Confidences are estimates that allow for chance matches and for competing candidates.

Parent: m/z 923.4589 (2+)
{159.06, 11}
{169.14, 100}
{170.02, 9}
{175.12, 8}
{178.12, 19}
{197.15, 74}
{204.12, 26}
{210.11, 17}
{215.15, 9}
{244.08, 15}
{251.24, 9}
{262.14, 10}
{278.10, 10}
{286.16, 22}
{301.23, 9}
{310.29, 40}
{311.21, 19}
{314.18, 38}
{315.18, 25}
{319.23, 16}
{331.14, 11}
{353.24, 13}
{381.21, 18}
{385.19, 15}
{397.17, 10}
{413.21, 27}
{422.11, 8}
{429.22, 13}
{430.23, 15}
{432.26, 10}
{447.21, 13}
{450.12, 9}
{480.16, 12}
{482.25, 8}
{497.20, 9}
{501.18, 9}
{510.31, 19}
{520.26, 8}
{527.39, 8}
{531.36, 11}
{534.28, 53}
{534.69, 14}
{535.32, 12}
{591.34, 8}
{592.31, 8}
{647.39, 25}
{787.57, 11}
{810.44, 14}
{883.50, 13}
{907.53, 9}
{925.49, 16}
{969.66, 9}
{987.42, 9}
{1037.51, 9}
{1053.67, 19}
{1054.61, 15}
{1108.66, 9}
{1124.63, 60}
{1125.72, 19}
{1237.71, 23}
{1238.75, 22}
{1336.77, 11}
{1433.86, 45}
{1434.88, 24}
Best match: not identified
Neutral mass: 1844.903 Da

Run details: The proteins were cleaved with trypsin. Dissociation method: HCD. Expect fragment mass errors of up to 0.5 m/z.